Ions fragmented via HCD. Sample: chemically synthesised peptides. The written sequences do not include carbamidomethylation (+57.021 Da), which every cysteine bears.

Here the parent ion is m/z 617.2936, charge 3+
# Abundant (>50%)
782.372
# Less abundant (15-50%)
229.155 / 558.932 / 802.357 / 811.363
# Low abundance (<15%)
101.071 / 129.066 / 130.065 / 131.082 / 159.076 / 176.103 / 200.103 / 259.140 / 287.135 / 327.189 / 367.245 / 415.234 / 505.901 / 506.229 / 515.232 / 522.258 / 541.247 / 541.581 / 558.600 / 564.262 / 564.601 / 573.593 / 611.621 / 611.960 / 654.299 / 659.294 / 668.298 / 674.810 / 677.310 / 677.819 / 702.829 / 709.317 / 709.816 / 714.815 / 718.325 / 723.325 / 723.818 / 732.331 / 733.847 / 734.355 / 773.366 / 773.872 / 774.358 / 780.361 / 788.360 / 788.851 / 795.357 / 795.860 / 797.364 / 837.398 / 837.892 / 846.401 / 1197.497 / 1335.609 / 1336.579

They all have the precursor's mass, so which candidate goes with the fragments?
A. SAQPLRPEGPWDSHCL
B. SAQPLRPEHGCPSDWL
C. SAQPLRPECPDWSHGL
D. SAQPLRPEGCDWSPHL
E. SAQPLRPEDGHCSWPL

E fits best.

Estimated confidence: 0.99
Matched peaks:
* 782.372 = y13++
* 229.155 = y2
* 811.363 = b14++
* 802.357 = b14-H2O++
* 159.076 = b2
* 846.401 = y14++
* 287.135 = b3
* 101.071 = Q immonium
* 668.298 = y11-H2O++
* 131.082 = a2
* 837.892 = y14-NH3++
* 718.325 = b13++
* 564.601 = y14+++
* 709.816 = b13-NH3++
* 773.872 = y13-H2O++ isotope
* 709.317 = b13-H2O++
* 773.366 = y13-H2O++
* 1336.579 = y11-NH3
* 259.140 = a3
* 611.960 = prec-NH3+++ isotope
* 415.234 = y3
* 837.398 = y14-H2O++
* 367.245 = internal PLR
* 733.847 = y12++
* 677.310 = y11++
* 1197.497 = y10
* 200.103 = internal AQ
* 611.621 = prec-NH3+++
* 327.189 = b6++
* 674.810 = b12++